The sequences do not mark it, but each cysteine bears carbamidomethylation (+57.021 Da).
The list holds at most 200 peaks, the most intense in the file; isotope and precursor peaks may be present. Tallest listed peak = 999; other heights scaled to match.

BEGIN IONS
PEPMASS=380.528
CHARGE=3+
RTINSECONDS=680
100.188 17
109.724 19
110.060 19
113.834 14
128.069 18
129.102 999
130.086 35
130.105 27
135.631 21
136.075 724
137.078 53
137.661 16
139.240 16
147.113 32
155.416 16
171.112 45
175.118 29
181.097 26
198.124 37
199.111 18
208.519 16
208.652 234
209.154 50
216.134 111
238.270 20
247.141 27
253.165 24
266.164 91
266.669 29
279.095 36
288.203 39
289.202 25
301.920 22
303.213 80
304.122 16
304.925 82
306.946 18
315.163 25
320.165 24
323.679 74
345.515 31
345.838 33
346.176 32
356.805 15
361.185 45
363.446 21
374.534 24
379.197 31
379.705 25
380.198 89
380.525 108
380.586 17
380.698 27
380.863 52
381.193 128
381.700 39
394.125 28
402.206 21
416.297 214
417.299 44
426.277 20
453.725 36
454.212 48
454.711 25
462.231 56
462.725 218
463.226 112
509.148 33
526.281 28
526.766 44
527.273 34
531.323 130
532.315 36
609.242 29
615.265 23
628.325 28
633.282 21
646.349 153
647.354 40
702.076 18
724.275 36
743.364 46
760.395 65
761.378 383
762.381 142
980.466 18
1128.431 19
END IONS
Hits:
  SKYN[+0.9840]DDIRK (99%)
Elemental formula: C48H78N14O18
Calculated monoisotopic mass: 1138.5619 Da
Backbone bonds with an ion: 8 of 8
Protein's organism: Homo sapiens
Neutral mass: 1138.562 Da
Assignments: 129.102 (y1-H2O), 136.075 (Y immonium), 761.378 (y6), 208.652 (y3++), 462.725 (y7++), 416.297 (y3), 646.349 (y5), 762.381 (y6 isotope), 531.323 (y4), 463.226 (y7++ isotope), 216.134 (b2), 380.525 (precursor+++), 266.164 (y4++), 303.213 (y2), 323.679 (y5++), 137.078 (Y immonium isotope), 380.863 (precursor+++ isotope), 209.154 (y3++ isotope), 454.212 (y7-NH3++), 743.364 (y6-H2O), 361.185 (b3-H2O), 526.766 (y8++), 417.299 (y3 isotope), 647.354 (y5 isotope), 198.124 (b2-H2O), 724.275 (b6), 279.095 (internal YN[+0.9840]), 453.725 (y7-H2O++), 130.086 (y1-NH3), 527.273 (y8++ isotope), 509.148 (internal YN[+0.9840]DD), 147.113 (y1), 609.242 (b5), 266.669 (y4++ isotope), 394.125 (internal YN[+0.9840]D), 130.105 (y1-H2O isotope), 181.097 (b3-H2O++), 315.163 (y5-NH3++), 454.711 (y7-NH3++ isotope), 199.111 (b2-NH3)

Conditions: Biological source: Homo sapiens. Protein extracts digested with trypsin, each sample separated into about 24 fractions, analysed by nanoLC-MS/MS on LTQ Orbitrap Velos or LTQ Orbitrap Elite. enzyme=trypsin. Peptides were fragmented with HCD.